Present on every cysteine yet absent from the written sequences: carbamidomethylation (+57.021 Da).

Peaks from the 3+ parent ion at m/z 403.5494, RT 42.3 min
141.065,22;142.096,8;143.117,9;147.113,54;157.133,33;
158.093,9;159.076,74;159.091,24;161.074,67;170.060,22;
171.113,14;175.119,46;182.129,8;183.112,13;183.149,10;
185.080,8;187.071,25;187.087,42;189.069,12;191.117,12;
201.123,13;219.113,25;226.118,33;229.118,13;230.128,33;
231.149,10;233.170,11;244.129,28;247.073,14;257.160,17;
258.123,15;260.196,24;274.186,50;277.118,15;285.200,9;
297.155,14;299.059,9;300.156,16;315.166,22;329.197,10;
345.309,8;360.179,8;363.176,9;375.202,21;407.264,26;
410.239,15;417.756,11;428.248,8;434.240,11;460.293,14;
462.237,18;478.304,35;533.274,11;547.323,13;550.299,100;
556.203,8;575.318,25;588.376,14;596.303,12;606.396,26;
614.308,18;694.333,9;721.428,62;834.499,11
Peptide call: GMDAIDKAFLK (confident)
Elemental formula: C54H89N13O16S
Error: -0.6 ppm
Share of listed intensity explained: 29%
Bonds covered: 8 of 10
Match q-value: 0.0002
Source protein: Plasma membrane ATPase (MMYC01_206915, A0A175VWV0)
Position in protein: 418-428
Organism: Madurella mycetomatis
Residues the ladder does not order: G1-M2, D3-A4
Identified fragments: 147.11 (y1); 161.07 (a2); 189.07 (b2); 260.20 (y2); 300.16 (int DAI); 315.17 (int DKA); 407.26 (y3); 417.76 (y7++); 428.25 (int AIDK); 460.29 (y4-H2O); 462.24 (int DKAF); 478.30 (y4); 606.40 (y5); 721.43 (y6); 834.50 (y7)

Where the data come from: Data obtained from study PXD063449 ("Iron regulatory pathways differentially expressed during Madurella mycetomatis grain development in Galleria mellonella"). Sample origin: Madurella mycetomatis. Experimental condition: strain: MM55; material: mycelia; treatment: iron limitation; time: 7 days; medium: iron-deplete yeast nitrogen base with glucose and glutamine, pH 6.5; extract: SDS lysate, FASP tryptic digest. Digest: trypsin. Mass spectrometer Q Exactive, fragmentation HCD.